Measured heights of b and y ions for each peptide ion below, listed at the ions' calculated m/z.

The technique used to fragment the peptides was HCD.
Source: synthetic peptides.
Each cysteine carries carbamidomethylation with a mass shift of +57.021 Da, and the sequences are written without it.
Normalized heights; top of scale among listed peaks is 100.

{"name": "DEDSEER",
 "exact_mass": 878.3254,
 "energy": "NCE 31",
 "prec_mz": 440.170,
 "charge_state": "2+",
 "mzs": [175.119, 245.077, 260.622, 304.162, 360.104, 433.204, 520.236, 635.263, 764.306],
 "intensities": [20, 26, 1, 25, 4, 9, 44, 100, 2],
 "assignment": ["y1", "b2", "y4 2+", "y2", "b3", "y3", "y4", "y5", "y6"]}

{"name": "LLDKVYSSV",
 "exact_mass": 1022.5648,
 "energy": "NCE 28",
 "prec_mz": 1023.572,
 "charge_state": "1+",
 "mzs": [227.175, 292.150, 342.202, 455.214, 470.297, 569.366, 682.377, 732.429, 797.404, 819.461, 906.493, 910.488],
 "intensities": [5, 1, 14, 1, 39, 100, 10, 55, 11, 33, 21, 2],
 "assignment": ["b2", "y3", "b3", "y4", "b4", "b5", "y6", "b6", "y7", "b7", "b8", "y8"]}

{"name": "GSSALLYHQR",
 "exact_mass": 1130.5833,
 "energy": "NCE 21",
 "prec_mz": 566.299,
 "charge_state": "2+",
 "mzs": [145.061, 175.119, 232.093, 303.130, 303.178, 358.696, 415.238, 416.214, 440.236, 450.756, 494.272, 529.298, 537.788, 603.300, 692.361, 716.384, 829.468, 900.505, 957.479, 987.537],
 "intensities": [2, 10, 2, 21, 31, 4, 18, 32, 50, 19, 47, 32, 8, 100, 13, 85, 45, 8, 11, 4],
 "assignment": ["b2", "y1", "b3", "b4", "y2", "y5 2+", "y6 2+", "b5", "y3", "y7 2+", "y8 2+", "b6", "y9 2+", "y4", "b7", "y5", "y6", "y7", "b9", "y8"]}

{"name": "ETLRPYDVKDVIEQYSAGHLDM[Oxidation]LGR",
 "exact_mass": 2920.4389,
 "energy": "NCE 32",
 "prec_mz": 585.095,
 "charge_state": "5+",
 "mzs": [175.119, 231.098, 232.140, 345.224, 429.219, 457.729, 492.260, 493.248, 500.283, 536.764, 607.287, 609.312, 618.296, 646.327, 658.846, 682.325, 720.371, 746.846, 760.399, 779.909, 843.938, 857.430, 875.426, 914.451, 916.450, 974.494, 985.488, 1072.520],
 "intensities": [13, 3, 8, 6, 22, 24, 10, 35, 11, 100, 24, 17, 58, 4, 9, 4, 28, 7, 3, 10, 6, 26, 15, 9, 3, 15, 3, 5],
 "assignment": ["y1", "b2", "y2", "y3", "y7 2+", "y8 2+", "y4", "y9 2+", "b4", "y10 2+", "y5", "b10 2+", "y11 2+", "b16 3+", "b11 2+", "y12 2+", "y6", "y13 2+", "b6", "b13 2+", "b14 2+", "y7", "b7", "y8", "b24 3+", "b8", "y9", "y10"]}

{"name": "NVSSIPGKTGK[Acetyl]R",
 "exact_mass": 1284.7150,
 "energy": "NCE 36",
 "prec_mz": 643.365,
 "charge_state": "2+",
 "mzs": [175.119, 214.119, 301.151, 388.183, 393.235, 402.246, 449.777, 503.294, 536.809, 631.389, 688.410, 785.463, 898.547, 985.579, 1072.611],
 "intensities": [4, 36, 4, 3, 19, 2, 1, 5, 3, 3, 6, 100, 6, 8, 25],
 "assignment": ["y1", "b2", "b3", "b4", "y7 2+", "y3", "y8 2+", "y4", "y10 2+", "y5", "y6", "y7", "y8", "y9", "y10"]}

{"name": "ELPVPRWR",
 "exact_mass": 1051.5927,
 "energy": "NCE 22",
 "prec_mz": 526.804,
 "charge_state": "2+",
 "mzs": [175.119, 243.134, 307.680, 405.740, 462.282, 614.352, 810.473, 878.488],
 "intensities": [9, 8, 3, 71, 100, 12, 12, 2],
 "assignment": ["y1", "b2", "y4 2+", "y6 2+", "y7 2+", "y4", "y6", "b7"]}

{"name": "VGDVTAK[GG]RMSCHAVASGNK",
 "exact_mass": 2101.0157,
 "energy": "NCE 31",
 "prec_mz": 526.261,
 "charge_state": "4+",
 "mzs": [147.113, 157.097, 261.156, 272.124, 392.209, 405.209, 476.246, 520.589, 544.268, 575.315, 577.951, 610.974, 646.352, 649.316, 659.311, 668.323, 728.843, 764.361, 780.380, 783.411, 815.899, 866.422],
 "intensities": [11, 8, 3, 11, 3, 2, 6, 8, 7, 11, 27, 19, 9, 34, 3, 100, 3, 6, 4, 4, 7, 12],
 "assignment": ["y1", "b2", "y2", "b3", "y8 2+", "y4", "y5", "y13 3+", "y14 3+", "y6", "y15 3+", "y16 3+", "y7", "y17 3+", "y12 2+", "y18 3+", "b12 2+", "b13 2+", "y13 2+", "y8", "y14 2+", "y15 2+"]}

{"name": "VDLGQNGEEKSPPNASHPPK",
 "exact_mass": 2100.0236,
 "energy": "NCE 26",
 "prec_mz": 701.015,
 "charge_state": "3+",
 "mzs": [215.103, 244.166, 328.187, 341.218, 385.208, 424.225, 472.751, 513.267, 516.267, 579.275, 644.836, 737.868, 750.389, 794.889, 847.442, 858.919, 880.914, 887.429, 943.971, 1001.485, 1031.527, 1157.543],
 "intensities": [33, 4, 11, 41, 7, 4, 67, 7, 7, 4, 7, 22, 7, 48, 22, 22, 11, 100, 52, 52, 7, 22],
 "assignment": ["b2", "y2", "b3", "y3", "b4", "y8 2+", "y9 2+", "b5", "y10 2+", "b11 2+", "y12 2+", "y14 2+", "y7", "y15 2+", "y8", "y16 2+", "b17 2+", "y17 2+", "y18 2+", "y19 2+", "y10", "b11"]}

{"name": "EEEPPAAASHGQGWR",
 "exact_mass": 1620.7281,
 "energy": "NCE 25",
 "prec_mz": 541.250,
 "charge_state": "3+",
 "mzs": [259.092, 370.683, 388.135, 414.199, 449.718, 485.236, 520.755, 569.281, 603.300, 617.807, 682.329, 827.391],
 "intensities": [7, 1, 3, 3, 10, 11, 7, 53, 2, 100, 12, 1],
 "assignment": ["b2", "y6 2+", "b3", "y7 2+", "y8 2+", "y9 2+", "y10 2+", "y11 2+", "y5", "y12 2+", "y13 2+", "y7"]}

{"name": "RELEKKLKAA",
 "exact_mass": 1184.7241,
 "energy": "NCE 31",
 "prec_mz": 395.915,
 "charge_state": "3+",
 "mzs": [161.092, 265.687, 286.151, 289.187, 329.734, 392.737, 399.235, 402.271, 449.279, 450.797, 513.327, 528.278, 530.366, 548.846, 656.373, 658.461, 784.468, 897.552],
 "intensities": [28, 7, 38, 23, 25, 19, 57, 31, 29, 3, 26, 100, 46, 18, 55, 9, 20, 13],
 "assignment": ["y2", "y5 2+", "b2", "y3", "y6 2+", "b6 2+", "b3", "y4", "b7 2+", "y8 2+", "b8 2+", "b4", "y5", "b9 2+", "b5", "y6", "b6", "b7"]}

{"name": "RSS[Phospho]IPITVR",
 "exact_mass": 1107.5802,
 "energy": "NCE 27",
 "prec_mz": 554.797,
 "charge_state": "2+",
 "mzs": [175.119, 244.140, 274.187, 375.235, 411.139, 524.223, 585.372, 698.456, 734.360, 835.407, 865.454, 934.476],
 "intensities": [59, 33, 8, 9, 11, 10, 100, 75, 15, 9, 18, 9],
 "assignment": ["y1", "b2", "y2", "y3", "b3", "b4", "y5", "y6", "b6", "b7", "y7", "b8"]}

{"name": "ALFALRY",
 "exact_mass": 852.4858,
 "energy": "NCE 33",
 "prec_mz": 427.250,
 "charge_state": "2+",
 "mzs": [185.128, 332.197, 335.190, 338.182, 451.266, 522.303, 669.372, 782.456],
 "intensities": [16, 3, 2, 3, 19, 47, 100, 3],
 "assignment": ["b2", "b3", "y5 2+", "y2", "y3", "y4", "y5", "y6"]}

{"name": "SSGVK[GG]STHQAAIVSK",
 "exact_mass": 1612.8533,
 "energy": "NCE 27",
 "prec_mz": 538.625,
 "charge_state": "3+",
 "mzs": [147.113, 175.071, 232.093, 234.145, 331.161, 333.213, 427.248, 446.297, 449.723, 477.772, 513.752, 517.334, 521.288, 549.270, 573.299, 584.789, 588.372, 641.331, 642.357, 690.865, 691.891, 716.430, 720.402, 763.918, 853.489, 898.438, 1041.569],
 "intensities": [9, 23, 8, 13, 8, 7, 6, 2, 3, 5, 3, 4, 31, 2, 5, 7, 8, 3, 80, 3, 18, 10, 100, 15, 2, 2, 3],
 "assignment": ["y1", "b2", "b3", "y2", "b4", "y3", "y8 2+", "y4", "b8 2+", "y9 2+", "b9 2+", "y5", "y10 2+", "b10 2+", "b5", "b11 2+", "y6", "b12 2+", "y11 2+", "b13 2+", "y12 2+", "y7", "y13 2+", "y14 2+", "y8", "b8", "y10"]}